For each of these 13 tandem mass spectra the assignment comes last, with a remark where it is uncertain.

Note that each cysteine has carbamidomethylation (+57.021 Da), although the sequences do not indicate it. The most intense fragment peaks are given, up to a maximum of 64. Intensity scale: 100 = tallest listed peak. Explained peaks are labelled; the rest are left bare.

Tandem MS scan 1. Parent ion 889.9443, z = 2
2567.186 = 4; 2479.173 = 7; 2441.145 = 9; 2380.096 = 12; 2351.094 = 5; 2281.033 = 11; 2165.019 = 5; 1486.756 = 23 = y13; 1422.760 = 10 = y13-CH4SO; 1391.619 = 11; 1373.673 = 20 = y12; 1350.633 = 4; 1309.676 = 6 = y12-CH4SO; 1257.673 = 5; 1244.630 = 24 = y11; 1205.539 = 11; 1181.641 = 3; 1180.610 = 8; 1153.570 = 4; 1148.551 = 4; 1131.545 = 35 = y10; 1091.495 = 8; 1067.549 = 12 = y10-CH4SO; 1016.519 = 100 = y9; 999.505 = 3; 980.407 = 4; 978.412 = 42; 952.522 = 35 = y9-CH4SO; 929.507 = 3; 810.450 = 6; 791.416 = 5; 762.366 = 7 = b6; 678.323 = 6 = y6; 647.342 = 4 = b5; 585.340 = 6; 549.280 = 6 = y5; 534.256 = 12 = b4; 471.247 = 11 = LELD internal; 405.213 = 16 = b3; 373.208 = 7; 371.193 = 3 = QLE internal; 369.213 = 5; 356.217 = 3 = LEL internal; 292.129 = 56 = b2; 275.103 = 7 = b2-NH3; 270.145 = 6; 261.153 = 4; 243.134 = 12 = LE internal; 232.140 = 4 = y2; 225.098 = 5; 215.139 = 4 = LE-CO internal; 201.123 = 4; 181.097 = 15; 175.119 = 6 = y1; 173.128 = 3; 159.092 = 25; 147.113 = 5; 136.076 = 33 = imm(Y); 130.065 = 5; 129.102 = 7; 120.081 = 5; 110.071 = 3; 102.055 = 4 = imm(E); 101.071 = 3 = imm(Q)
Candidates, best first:
- YQLELDPQLEAM(ox)VGR with an M+1 precursor, 99%
Modifications: oxidation on M12

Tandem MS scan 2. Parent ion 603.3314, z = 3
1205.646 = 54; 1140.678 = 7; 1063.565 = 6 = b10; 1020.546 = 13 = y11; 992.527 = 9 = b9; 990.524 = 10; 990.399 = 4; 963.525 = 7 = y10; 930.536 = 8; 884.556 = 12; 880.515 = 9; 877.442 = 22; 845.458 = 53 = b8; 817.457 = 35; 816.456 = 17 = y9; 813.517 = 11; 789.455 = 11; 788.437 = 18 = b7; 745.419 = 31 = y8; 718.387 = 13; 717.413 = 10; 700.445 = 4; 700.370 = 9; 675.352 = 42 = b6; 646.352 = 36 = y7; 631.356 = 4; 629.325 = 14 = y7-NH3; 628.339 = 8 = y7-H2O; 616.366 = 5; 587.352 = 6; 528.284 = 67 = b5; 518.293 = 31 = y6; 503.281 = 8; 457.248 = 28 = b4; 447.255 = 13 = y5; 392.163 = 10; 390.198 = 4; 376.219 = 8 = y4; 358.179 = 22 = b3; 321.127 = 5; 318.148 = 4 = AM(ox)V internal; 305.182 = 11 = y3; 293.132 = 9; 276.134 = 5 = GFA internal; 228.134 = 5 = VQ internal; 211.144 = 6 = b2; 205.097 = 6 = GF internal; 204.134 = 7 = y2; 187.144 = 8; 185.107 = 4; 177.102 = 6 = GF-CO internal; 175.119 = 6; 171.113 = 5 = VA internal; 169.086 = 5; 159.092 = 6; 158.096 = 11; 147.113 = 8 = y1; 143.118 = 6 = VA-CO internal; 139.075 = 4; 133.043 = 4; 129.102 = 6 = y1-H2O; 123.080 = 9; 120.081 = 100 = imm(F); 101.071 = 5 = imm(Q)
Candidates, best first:
- (+26)-LAM(ox)VAFLGFAVQAAATGK, 90%
Modifications: an acetaldehyde adduct on the N-terminus and oxidation on M3

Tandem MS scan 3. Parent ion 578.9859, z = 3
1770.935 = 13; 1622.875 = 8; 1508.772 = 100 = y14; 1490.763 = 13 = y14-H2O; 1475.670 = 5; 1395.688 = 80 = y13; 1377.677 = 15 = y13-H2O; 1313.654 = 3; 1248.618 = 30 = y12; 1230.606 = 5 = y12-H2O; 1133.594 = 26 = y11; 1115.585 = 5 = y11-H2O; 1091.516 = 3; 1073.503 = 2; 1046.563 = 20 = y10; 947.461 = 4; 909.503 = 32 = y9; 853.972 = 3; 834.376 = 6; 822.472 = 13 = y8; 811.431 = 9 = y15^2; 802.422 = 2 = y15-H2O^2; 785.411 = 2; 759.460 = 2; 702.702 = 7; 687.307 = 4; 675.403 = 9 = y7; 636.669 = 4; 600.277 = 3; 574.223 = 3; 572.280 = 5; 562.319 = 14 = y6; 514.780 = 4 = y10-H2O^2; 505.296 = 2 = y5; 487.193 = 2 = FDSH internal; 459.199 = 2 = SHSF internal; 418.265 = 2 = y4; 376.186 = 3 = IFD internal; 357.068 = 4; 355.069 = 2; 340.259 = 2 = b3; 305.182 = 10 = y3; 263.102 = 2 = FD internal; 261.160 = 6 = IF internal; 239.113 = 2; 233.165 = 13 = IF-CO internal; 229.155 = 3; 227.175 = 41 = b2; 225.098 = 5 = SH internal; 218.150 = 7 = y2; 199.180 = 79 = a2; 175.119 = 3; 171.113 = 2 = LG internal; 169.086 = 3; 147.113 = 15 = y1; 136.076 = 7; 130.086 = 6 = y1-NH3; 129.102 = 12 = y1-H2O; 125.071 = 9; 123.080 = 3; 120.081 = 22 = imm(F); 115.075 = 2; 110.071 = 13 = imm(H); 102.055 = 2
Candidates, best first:
- LLIFDSHSFLGSLSAK, 75%

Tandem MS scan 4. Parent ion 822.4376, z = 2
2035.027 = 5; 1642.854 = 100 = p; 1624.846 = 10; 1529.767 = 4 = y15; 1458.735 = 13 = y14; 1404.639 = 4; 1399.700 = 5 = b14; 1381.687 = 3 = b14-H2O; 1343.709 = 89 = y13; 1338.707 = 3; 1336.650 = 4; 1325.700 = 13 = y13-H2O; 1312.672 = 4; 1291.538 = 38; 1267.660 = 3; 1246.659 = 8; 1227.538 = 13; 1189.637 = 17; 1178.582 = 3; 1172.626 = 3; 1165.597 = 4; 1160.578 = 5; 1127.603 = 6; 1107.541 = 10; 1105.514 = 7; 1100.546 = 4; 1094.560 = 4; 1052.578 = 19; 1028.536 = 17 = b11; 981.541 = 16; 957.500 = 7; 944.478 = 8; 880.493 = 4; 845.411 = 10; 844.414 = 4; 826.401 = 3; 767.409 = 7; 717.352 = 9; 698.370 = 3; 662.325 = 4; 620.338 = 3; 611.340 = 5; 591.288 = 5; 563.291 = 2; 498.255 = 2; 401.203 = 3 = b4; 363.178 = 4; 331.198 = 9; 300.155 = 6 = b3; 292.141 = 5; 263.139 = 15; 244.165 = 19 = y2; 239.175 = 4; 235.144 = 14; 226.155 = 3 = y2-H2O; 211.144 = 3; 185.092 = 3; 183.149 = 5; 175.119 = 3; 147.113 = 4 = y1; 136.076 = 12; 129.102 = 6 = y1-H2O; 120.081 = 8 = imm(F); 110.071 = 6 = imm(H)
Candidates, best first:
- LADTGGIPFVGSFHPK with an M+1 precursor, 70%

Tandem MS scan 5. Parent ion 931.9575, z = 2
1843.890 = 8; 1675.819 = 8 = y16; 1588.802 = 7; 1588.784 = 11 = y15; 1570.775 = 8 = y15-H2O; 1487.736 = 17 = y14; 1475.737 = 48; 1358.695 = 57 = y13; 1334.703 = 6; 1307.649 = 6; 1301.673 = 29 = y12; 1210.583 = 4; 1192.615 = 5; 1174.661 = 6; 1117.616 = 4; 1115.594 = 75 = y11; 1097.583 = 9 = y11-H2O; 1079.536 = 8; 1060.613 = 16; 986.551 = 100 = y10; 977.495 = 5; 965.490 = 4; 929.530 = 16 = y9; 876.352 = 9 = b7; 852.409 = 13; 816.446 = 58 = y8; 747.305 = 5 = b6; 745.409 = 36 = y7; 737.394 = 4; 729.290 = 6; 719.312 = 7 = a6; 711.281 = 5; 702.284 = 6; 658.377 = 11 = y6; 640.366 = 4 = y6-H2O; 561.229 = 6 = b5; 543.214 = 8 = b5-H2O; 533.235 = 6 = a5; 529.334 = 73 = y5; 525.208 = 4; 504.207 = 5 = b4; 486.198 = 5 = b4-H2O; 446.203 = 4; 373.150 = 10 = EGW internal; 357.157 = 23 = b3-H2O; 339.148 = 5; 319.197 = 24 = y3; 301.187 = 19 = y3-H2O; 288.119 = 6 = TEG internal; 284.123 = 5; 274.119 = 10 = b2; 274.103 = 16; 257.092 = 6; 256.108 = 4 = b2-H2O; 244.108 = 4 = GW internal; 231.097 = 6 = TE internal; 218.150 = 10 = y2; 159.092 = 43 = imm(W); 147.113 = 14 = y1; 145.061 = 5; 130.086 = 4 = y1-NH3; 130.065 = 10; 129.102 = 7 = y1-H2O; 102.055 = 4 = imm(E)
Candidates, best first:
- WSTEGWEGLASEPITAK with an M+1 precursor, 99%
Modifications: none

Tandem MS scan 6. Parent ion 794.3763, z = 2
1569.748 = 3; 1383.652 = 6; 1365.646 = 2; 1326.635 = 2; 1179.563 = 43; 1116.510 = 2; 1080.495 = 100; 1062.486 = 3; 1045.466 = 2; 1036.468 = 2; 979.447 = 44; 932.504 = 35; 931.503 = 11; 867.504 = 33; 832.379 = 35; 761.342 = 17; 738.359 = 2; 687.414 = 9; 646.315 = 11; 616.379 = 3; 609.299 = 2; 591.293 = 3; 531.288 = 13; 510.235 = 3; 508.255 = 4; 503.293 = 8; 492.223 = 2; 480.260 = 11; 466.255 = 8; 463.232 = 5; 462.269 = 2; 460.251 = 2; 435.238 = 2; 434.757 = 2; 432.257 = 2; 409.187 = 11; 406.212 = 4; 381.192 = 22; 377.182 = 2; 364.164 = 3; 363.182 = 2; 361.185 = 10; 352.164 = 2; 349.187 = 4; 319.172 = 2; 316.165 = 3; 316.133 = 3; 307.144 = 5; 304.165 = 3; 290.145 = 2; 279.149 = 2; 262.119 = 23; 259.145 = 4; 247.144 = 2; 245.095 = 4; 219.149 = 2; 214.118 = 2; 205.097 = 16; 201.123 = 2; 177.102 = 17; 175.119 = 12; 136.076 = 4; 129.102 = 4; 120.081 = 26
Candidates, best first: no reliable match

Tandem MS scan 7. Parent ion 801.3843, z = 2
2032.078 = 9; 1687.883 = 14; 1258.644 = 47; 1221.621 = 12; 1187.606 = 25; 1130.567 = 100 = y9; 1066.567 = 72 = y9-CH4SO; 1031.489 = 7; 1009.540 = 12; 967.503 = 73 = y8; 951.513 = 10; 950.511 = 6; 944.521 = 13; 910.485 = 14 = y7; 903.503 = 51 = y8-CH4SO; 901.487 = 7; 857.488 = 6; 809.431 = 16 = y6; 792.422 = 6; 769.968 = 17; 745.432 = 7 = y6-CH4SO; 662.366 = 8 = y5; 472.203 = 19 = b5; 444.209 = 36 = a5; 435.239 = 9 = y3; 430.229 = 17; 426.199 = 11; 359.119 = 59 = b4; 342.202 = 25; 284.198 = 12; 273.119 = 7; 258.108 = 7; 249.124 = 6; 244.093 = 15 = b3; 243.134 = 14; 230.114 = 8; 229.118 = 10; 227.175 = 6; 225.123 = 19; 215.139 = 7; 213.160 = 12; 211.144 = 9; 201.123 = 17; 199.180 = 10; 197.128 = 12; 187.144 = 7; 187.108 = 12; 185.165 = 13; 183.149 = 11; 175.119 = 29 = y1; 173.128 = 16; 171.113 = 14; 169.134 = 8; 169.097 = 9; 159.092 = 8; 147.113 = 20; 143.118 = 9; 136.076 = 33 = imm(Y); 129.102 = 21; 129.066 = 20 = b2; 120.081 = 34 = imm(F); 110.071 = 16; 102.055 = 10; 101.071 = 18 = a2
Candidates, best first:
- GADDIYGTFNILM(ox)R, 75%

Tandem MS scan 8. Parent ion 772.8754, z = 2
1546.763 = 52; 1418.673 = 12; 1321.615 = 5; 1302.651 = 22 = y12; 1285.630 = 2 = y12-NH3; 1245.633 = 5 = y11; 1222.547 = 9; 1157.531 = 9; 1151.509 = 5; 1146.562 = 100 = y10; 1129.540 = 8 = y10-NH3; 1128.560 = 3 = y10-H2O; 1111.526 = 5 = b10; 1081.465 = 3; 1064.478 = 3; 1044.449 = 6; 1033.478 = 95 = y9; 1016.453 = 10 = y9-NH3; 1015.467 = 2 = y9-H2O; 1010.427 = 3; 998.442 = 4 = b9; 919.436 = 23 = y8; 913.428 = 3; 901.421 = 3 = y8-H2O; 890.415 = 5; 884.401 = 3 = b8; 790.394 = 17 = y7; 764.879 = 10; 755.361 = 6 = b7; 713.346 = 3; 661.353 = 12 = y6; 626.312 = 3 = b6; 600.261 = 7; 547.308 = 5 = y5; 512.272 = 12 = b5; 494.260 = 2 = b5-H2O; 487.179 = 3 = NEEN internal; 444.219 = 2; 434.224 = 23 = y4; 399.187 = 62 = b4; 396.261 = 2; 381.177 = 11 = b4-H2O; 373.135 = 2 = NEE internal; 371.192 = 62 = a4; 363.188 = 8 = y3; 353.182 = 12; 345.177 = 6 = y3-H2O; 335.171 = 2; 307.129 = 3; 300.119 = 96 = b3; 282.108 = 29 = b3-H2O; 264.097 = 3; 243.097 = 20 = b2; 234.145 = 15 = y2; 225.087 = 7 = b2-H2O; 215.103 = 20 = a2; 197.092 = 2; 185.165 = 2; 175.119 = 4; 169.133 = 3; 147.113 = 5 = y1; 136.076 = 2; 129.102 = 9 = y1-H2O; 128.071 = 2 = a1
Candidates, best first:
- (+26)-ESGVINEENIAESK, 80%

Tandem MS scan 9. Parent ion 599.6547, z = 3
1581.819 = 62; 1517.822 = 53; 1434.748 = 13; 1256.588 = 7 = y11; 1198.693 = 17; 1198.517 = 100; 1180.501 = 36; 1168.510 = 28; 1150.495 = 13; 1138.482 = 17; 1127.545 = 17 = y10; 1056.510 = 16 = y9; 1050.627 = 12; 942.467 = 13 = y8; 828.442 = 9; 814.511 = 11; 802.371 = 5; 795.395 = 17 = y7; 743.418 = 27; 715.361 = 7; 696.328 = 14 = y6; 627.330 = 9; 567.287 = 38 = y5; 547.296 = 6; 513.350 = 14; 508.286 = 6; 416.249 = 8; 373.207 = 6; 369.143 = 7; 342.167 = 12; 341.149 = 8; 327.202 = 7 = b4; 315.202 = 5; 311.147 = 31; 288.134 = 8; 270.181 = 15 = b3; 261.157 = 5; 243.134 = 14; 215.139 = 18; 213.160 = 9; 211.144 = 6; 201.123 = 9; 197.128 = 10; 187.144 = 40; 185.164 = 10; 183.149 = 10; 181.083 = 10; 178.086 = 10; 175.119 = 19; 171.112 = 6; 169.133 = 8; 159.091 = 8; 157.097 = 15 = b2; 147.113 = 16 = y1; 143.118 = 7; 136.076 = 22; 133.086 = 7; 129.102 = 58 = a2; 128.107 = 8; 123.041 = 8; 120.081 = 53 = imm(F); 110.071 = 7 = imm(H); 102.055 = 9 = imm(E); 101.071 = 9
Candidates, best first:
- GVIGVLEANFVEPAHDK with an M+2 precursor, 99%
Modifications: none

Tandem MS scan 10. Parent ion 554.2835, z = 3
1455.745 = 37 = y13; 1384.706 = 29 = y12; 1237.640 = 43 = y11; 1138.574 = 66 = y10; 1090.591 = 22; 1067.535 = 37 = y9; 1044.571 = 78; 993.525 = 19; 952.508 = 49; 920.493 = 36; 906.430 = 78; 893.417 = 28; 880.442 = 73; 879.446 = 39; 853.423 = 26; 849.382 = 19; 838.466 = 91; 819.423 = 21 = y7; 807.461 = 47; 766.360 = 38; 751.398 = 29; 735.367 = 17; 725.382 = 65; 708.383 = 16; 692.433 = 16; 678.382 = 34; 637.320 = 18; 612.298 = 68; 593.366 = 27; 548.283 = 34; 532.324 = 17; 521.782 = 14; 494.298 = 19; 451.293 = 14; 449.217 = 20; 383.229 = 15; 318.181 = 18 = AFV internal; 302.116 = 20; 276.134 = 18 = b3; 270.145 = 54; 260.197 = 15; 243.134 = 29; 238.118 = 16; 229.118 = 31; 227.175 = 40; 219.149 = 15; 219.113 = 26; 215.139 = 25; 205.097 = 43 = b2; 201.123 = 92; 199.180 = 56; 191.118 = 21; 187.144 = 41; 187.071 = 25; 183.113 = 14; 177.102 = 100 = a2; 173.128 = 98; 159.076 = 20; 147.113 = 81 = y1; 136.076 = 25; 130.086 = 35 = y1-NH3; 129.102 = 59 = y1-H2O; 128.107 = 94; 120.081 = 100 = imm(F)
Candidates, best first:
- GFAFVAFTTKDEAQK with an M+1 precursor, 99%
Modifications: none

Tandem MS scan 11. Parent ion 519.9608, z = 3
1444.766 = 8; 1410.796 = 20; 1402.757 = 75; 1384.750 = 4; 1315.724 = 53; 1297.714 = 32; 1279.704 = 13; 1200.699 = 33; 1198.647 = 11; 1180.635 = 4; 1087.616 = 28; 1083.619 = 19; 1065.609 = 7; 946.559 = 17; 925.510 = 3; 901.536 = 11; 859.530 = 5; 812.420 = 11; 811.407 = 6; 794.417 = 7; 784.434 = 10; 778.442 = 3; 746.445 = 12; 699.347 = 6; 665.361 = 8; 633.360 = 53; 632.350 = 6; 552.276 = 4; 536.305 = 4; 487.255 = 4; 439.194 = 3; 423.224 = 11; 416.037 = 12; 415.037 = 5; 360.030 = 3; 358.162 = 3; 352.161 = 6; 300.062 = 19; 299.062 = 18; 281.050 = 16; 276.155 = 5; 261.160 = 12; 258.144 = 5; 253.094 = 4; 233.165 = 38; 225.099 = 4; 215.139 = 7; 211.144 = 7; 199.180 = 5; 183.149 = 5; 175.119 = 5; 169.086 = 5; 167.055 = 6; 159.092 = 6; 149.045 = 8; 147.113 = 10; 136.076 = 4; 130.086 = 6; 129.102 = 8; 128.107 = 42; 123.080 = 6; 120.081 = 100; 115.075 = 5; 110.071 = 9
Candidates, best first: unknown

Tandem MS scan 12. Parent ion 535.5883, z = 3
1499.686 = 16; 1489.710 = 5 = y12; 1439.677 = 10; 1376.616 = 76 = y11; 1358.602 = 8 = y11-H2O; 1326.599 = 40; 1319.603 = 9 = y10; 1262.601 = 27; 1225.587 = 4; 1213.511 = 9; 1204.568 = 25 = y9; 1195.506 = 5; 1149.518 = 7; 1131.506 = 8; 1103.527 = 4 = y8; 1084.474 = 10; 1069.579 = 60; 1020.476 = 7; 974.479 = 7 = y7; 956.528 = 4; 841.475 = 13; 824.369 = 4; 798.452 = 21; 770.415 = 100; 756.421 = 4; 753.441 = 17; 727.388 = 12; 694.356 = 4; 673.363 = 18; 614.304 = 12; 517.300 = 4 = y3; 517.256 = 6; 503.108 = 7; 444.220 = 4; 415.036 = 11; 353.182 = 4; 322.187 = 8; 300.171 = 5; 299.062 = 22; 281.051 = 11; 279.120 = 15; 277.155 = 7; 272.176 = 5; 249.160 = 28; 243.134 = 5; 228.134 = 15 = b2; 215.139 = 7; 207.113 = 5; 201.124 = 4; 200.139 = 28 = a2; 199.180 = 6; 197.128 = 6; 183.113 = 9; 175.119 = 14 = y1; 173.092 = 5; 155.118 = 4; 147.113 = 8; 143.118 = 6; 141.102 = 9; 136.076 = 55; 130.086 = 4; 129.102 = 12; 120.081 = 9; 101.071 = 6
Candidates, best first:
- NLGDTENIDDWRR with an M+1 precursor, 99%
Modifications: none

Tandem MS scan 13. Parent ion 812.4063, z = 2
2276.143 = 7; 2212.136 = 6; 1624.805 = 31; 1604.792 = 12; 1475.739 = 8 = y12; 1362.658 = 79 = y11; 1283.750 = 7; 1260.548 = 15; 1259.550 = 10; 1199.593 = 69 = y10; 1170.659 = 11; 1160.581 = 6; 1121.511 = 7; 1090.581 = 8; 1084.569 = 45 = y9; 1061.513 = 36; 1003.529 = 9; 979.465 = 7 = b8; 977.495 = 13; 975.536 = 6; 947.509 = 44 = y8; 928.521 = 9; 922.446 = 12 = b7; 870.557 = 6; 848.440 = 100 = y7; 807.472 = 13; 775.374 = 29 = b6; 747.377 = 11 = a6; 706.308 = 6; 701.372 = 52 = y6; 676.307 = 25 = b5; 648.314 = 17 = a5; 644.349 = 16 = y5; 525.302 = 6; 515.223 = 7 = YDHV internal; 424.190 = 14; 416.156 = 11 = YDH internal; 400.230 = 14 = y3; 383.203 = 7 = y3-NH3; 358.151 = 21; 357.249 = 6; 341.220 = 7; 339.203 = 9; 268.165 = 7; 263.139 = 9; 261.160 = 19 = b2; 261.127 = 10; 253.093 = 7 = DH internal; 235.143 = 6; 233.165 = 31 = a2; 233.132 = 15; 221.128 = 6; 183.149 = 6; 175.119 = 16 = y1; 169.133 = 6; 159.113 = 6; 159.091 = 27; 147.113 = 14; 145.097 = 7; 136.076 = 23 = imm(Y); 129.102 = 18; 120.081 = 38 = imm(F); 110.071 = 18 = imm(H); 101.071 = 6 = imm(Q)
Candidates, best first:
- FIYDHVFGPFPQR with an M+1 precursor, 90%
Modifications: none

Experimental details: The biological material was derived from Nicotiana benthamiana. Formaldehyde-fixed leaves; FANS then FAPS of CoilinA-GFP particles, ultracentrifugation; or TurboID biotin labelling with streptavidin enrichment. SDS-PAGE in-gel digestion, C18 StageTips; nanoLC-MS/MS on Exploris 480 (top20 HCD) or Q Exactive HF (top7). The digest was prepared with trypsin. Fragment peaks have been charge-reduced to 1+ wherever their charge could be determined.